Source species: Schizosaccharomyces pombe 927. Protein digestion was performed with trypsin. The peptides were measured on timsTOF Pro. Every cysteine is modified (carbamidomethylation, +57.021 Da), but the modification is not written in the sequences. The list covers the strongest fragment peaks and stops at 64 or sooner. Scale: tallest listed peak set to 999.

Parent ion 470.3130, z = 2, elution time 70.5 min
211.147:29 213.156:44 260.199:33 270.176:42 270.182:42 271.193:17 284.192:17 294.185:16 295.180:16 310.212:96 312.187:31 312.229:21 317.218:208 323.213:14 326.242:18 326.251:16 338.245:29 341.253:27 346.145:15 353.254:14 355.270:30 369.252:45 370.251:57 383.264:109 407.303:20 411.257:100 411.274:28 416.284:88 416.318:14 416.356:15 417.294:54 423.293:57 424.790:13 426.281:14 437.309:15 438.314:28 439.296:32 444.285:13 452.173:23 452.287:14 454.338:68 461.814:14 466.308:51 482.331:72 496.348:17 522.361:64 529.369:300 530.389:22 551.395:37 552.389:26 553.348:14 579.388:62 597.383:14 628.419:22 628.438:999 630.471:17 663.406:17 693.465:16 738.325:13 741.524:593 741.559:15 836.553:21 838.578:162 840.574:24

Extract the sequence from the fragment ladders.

In neutral form, the 2+ precursor at m/z 470.3130 has a mass of 938.611 Da.

y series, reading in from the C-terminus, initial value water plus a proton (19.018):
y2 260.199: +241.181 = a gap, perhaps K + L/I
y3 317.218: +57.019 = G
y4 416.284: +99.066 = V
y5 529.369: +113.085 = L/I
y6 628.438: +99.069 = V
y7 741.524: +113.086 = L/I
y8 838.578: +97.054 = P
Difference between MH+ and the last y ion: 101.04 = T

b ladder from the N-terminus, baseline proton = 1.007:
b ion 312.187: +311.180 = an open gap
b ion 411.257: +99.070 = V

What the steps support is TPLVLVG<241.181>; they leave the rest open. L = Leu or Ile.

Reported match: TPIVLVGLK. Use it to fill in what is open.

241.181: LK, 241.179 by calculation
Total: 938.616 Da calculated, 938.611 Da from the precursor.

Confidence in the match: almost certain, 99%
Ion assignments: y2 = 260.199, int(LVG) = 270.182, a3 = 284.192, b3-H2O = 294.185, int(PIV) = 310.212, b3 = 312.187, int(VLV) = 312.229, y3 = 317.218, int(IVL) = 326.242, int(VLVG) = 369.252, a4 = 383.264, b4 = 411.257, y8-NH3^2 = 411.274, y4 = 416.284, int(PIVL) = 423.293, int(PIVLV) = 522.361, y5 = 529.369, int(PIVLVG) = 579.388, y6 = 628.438, y7 = 741.524, y8 = 838.578